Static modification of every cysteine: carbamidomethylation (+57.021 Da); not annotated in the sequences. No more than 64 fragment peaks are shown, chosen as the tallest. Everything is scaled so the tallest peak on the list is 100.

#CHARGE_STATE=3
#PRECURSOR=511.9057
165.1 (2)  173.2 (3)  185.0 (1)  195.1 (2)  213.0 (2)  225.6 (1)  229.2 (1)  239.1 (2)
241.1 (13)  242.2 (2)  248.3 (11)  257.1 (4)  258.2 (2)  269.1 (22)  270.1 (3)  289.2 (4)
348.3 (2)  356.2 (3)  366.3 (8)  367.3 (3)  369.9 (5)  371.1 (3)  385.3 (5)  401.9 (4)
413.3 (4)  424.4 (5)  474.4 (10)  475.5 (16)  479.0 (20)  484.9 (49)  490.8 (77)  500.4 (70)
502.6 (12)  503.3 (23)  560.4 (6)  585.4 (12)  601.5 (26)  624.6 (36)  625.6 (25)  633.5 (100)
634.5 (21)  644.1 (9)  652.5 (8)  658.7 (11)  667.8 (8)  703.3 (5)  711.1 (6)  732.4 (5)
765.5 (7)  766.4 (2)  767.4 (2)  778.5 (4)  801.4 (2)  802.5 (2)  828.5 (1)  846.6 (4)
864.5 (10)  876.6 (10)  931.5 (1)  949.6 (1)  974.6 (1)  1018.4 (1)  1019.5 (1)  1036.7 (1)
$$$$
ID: (ac)-LESGMQNM(ox)SIHTK
Probability correct: 85%
PTMs: acetylation on the N-terminus and oxidation on M8
Monoisotopic mass: 1532.6963 Da
Error: -0.7 ppm
Explained intensity: 13%
Cleavages seen: 6 of 12
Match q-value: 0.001
Protein match: Keratin, type II cytoskeletal 8 (KRT8, P05787)
Taxon: Homo sapiens
Observed mass: 1532.695 Da
Identified fragments: 248.3 y2; 257.1 a2; 385.3 y3; 401.9 b7++; 475.5 b8++; 479.0 y8-H2O++; 560.4 b5; 585.4 y5; 644.1 b11++; 732.4 y6; 846.6 y7

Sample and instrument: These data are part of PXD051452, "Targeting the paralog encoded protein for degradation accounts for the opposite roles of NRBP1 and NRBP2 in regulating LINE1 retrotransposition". Sample organism: Homo sapiens. Experimental condition: strain: MCF-7; material: cells; extract: immunoprecipitate, in-gel trypsin digest. Digestion enzyme: trypsin. Fragment masses are of low resolution, good to about 0.5 m/z.